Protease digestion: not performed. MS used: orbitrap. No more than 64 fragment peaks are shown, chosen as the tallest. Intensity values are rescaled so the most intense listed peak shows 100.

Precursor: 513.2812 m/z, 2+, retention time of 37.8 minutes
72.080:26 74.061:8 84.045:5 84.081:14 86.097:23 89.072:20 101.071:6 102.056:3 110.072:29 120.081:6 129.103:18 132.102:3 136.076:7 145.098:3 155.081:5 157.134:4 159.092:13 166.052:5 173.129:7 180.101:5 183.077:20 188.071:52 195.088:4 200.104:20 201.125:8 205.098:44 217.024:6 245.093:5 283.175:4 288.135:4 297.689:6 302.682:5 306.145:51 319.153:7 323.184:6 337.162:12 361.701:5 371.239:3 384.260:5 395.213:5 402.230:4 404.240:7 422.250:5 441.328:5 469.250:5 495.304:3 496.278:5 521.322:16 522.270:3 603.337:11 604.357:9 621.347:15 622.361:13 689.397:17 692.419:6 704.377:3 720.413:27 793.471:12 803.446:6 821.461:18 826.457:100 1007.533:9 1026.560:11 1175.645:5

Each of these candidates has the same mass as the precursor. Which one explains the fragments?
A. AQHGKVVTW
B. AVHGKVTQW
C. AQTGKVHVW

Choice A, AQHGKVVTW.

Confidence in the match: very strong, 99%
Interpreted peaks: 72.08 [immonium V], 74.06 [immonium T], 84.05 [immonium Q-NH3], 84.08 [immonium K-NH3], 101.07 [immonium Q], 110.07 [immonium H], 159.09 [immonium W], 173.13 [int. VT-CO], 183.08 [b2-NH3], 195.09 [int. HG], 200.10 [b2], 201.13 [int. VT], 205.10 [y1], 288.14 [y2-H2O], 306.15 [y2], 319.15 [b3-H2O], 323.18 [int. HGK], 337.16 [b3], 384.26 [int. GKVV], 402.23 [b8-H2O++], 422.25 [int. HGKV], 469.25 [y8-NH3++], 522.27 [b5], 603.34 [b6-H2O], 621.35 [b6], 689.40 [y6], 692.42 [a7], 720.41 [b7], 793.47 [a8], 803.45 [b8-H2O], 821.46 [b8], 826.46 [y7]